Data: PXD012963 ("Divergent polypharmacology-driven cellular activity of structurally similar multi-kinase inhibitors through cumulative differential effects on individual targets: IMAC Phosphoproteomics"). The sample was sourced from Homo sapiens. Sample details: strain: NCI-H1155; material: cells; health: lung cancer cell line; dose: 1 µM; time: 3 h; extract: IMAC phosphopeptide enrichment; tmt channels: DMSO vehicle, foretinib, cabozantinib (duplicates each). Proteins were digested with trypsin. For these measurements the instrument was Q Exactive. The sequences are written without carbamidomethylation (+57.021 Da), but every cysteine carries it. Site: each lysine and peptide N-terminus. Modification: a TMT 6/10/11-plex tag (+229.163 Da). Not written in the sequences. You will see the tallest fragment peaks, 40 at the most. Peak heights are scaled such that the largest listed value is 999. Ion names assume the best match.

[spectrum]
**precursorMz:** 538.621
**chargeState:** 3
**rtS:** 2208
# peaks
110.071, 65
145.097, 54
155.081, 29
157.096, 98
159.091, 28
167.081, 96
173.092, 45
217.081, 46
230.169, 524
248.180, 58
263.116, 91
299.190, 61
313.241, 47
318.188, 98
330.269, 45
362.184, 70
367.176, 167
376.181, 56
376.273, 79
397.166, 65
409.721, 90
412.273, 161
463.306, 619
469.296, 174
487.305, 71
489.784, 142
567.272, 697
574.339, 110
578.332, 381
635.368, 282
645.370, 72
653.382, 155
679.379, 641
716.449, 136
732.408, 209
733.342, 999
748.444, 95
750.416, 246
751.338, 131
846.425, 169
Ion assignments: y2 +KS (463.31), y3 +D (578.33), y4 +T (679.38), y5 +A (750.42), b1 +S(+79.97) (397.17), b3 +LG (567.27), y5-H2O (732.41), b2-H3PO4 (412.27), b3-H3PO4 (469.30), b5-H3PO4 (653.38), b5-H2O (733.34), b6-H2O (846.43), internal AT-CO (145.10), internal GP (155.08), internal AT (173.09), internal TD (217.08), internal TDK (574.34), internal ATDK (645.37), cleaved tag (230.17)
Candidates:
- S(+79.97)LGPSLATDKS: 90%
Molecular formula: C61[13C]8H119N14[15N]2O25P
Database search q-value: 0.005
Protein match: Thioredoxin-related transmembrane protein 1 (TMX1, Q9H3N1)
Neutral mass: 1612.841 Da